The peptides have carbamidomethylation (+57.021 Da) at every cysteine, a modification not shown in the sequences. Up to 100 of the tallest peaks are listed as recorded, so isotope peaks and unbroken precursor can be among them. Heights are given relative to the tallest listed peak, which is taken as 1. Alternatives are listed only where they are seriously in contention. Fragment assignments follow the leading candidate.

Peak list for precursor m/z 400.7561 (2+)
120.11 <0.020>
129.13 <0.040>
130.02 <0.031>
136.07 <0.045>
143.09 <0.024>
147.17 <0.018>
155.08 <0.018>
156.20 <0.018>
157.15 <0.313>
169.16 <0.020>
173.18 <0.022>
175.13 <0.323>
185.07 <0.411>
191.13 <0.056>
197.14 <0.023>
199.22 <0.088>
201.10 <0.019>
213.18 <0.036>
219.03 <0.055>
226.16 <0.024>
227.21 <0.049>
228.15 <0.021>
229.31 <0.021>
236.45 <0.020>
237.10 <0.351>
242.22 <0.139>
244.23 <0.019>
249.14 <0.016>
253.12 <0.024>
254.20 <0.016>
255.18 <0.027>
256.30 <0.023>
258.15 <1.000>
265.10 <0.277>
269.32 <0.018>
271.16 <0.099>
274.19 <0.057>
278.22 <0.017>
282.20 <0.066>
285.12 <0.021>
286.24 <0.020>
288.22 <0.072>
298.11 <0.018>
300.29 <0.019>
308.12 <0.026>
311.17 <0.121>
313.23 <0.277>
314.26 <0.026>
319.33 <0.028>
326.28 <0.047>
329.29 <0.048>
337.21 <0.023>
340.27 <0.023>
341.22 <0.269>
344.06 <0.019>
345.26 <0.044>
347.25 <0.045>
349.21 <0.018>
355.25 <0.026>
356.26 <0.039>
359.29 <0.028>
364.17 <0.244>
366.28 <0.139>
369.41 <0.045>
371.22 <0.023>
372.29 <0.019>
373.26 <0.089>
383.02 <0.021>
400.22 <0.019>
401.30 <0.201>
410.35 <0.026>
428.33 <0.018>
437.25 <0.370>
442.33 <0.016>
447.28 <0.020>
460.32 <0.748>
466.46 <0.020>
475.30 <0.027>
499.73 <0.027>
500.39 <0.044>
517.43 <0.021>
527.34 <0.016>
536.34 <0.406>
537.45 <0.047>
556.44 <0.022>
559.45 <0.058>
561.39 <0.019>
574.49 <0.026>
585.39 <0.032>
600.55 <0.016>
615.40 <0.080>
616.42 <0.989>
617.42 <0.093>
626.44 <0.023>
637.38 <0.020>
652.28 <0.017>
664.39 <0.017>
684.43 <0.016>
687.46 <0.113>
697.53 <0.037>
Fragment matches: a2 or y1-H2O = 157.15 | y1 = 175.13 | b2 = 185.07 | b3 = 242.22 | y5-H2O++ = 271.16 | y2 = 274.19 | a4 = 313.23 | b4 = 341.22 | y3-H2O = 355.25 | y3-NH3 = 356.26 | y3 = 373.26 | b5-H2O = 410.35 | y4 = 460.32 | y5 = 559.45 | y6 = 616.42 | y6 13C = 617.42 | b7 = 626.44 | y7 = 687.46
Hits:
* LAGVSVVR: 99%
PTMs: none
Molecular formula: C35H65N11O10
Backbone bonds with an ion: 7 of 7
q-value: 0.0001
Measured neutral mass: 799.498 Da

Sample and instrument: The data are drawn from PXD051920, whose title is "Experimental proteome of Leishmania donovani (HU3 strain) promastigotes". The material is from Leishmania donovani. Recorded for this sample: strain: HU3; material: promastigote cells; time: mid-logarithmic growth phase; medium: RPMI with 10% fetal bovine serum and hemin. Digested with trypsin. These spectra were measured on LTQ Orbitrap Velos. Fragment m/z values are accurate only to about 0.5.